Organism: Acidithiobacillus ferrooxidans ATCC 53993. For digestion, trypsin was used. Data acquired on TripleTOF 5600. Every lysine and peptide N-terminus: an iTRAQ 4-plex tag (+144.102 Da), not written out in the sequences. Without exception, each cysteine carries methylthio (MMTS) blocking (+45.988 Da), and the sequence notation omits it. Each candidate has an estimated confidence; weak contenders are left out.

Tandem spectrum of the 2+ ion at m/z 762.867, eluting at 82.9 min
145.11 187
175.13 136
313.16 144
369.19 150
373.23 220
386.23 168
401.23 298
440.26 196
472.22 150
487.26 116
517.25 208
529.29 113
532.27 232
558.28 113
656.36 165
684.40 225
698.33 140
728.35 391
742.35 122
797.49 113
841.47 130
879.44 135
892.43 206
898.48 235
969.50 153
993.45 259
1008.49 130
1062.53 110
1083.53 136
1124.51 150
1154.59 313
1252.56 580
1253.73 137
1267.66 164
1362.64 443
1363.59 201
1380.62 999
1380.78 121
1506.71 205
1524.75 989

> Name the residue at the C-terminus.
Arginine, written R.

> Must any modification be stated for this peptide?
Negative.

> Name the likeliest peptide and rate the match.
QGAMTFVEMGPGR
Match confidence: almost certain

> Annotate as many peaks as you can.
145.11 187 ?
175.13 136 ?
313.16 144 b2-NH3
369.19 150 ?
373.23 220 a3
386.23 168 ?
401.23 298 b3
440.26 196 ?
472.22 150 ?
487.26 116 ?
517.25 208 y5
529.29 113 ?
532.27 232 ?
558.28 113 ?
656.36 165 ?
684.40 225 ?
698.33 140 ?
728.35 391 ?
742.35 122 ?
797.49 113 ?
841.47 130 ?
879.44 135 b7
892.43 206 y8
898.48 235 ?
969.50 153 ?
993.45 259 ?
1008.49 130 b8
1062.53 110 ?
1083.53 136 ?
1124.51 150 y10
1154.59 313 ?
1252.56 580 y12
1253.73 137 ?
1267.66 164 ?
1362.64 443 ?
1363.59 201 ?
1380.62 999 ?
1380.78 121 ?
1506.71 205 ?
1524.75 989 ?

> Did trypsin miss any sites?
None present.

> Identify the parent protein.
Malonyl CoA-acyl carrier protein transacylase (fabD, A0A2W1KDI2), residues 268 to 280; number of other genes with the same peptide: 1.